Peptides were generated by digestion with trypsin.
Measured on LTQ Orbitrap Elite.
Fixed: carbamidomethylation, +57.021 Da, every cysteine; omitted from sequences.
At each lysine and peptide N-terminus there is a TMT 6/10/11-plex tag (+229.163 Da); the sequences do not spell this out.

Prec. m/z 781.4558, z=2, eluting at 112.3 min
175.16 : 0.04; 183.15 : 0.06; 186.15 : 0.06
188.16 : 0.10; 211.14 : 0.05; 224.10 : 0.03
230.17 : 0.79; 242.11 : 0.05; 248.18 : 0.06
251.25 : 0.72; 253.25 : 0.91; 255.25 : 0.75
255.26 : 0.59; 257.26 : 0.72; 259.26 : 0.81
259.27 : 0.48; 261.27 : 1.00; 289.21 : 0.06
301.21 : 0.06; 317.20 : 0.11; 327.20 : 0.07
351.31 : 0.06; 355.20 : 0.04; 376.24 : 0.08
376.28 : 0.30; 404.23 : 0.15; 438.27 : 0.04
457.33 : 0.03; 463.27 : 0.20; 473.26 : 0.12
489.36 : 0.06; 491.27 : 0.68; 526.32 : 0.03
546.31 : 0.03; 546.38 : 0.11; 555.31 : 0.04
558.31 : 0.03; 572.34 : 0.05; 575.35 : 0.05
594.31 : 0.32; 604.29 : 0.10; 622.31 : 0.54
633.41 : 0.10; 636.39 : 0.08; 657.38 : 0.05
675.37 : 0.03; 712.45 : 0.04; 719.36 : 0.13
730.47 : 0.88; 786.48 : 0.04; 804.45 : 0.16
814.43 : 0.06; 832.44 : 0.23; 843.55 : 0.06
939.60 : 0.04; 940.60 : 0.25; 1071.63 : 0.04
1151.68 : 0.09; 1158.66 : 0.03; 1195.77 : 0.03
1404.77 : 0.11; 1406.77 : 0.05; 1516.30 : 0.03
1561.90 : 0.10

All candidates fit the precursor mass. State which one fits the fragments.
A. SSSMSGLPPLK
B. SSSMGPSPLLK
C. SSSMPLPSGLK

(C)

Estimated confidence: almost certain
Assigned peaks: 224.10 (PSG-H2O internal); 230.17 (tag ion); 242.11 (PSG internal); 289.21 (a1); 317.20 (b1); 355.20 (LPSG internal); 376.24 (a2); 376.28 (y1); 404.23 (b2); 463.27 (a3); 473.26 (b3-H2O); 489.36 (y2); 491.27 (b3); 546.38 (y3); 594.31 (a4); 604.29 (b4-H2O); 622.31 (b4); 633.41 (y4); 712.45 (y5-H2O); 719.36 (b5); 730.47 (y5); 804.45 (a6); 814.43 (b6-H2O); 832.44 (b6); 843.55 (y6); 940.60 (y7); 1158.66 (y9); 1561.90 (precursor)